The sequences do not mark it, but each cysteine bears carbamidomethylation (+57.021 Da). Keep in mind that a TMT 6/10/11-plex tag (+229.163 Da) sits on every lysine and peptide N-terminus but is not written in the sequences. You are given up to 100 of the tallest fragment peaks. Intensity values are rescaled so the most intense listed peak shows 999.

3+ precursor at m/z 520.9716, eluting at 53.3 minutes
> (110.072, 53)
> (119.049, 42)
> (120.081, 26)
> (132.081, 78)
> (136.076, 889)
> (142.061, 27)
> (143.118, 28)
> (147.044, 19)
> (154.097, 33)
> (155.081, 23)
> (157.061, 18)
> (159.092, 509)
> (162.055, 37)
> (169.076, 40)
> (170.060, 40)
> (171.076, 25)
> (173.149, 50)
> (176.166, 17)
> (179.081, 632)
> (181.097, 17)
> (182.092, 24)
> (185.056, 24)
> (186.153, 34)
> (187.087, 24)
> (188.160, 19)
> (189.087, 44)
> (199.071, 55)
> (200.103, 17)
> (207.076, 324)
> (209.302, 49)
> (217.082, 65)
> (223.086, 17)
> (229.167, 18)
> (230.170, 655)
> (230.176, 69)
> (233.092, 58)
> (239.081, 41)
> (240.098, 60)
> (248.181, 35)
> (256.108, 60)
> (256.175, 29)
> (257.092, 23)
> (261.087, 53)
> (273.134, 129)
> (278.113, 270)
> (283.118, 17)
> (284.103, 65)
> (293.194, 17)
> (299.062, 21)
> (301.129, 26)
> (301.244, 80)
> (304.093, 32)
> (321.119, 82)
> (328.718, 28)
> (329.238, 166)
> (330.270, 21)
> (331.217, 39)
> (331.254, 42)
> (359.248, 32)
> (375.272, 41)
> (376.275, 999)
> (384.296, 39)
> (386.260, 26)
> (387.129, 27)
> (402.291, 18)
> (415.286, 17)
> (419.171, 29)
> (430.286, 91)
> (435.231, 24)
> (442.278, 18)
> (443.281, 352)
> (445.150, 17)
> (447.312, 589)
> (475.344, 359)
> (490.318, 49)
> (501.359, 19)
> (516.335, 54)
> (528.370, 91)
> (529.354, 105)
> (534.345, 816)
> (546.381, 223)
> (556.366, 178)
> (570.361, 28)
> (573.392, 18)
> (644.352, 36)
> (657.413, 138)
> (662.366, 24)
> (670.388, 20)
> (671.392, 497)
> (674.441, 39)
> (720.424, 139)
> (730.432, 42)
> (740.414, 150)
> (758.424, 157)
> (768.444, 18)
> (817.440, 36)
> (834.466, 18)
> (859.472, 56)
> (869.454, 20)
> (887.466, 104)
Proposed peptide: VNLDSEQAVK
ID confidence: 0.99
Other possibilities: none
Chemical formula: C62[13C]8H119N15[15N]2O22
Calculated monoisotopic mass: 1559.8925 Da
Precursor error: +0.3 ppm
Cleavages seen: 9 of 9
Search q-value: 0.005
Protein: DNA polymerase delta subunit 3 (POLD3, Q15054)
Species: Homo sapiens
Measured neutral mass: 1559.893 Da
Order not shown by the fragments: none
Peaks accounted for: cleaved tag at 230.170, a1 at 301.244, b1 at 329.238, y1-17 at 359.248, y1 at 376.275, a2 at 415.286, b2 at 443.281, y2 at 475.344, a3 at 528.370, y3-17 at 529.354, y3 at 546.381, b3 at 556.366, y4-17 at 657.413, b4 at 671.392, y4 at 674.441, a5 at 730.432, b5-18 at 740.414, b5 at 758.424, a6 at 859.472, b6-18 at 869.454, b6 at 887.466

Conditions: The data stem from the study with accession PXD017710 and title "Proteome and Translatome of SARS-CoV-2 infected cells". The sample comes from Homo sapiens. Conditions of this sample: run type: fraction series; material: cells; fraction: 3. Digestion protease: trypsin. The spectra come from Q Exactive HF, and fragmentation was by HCD.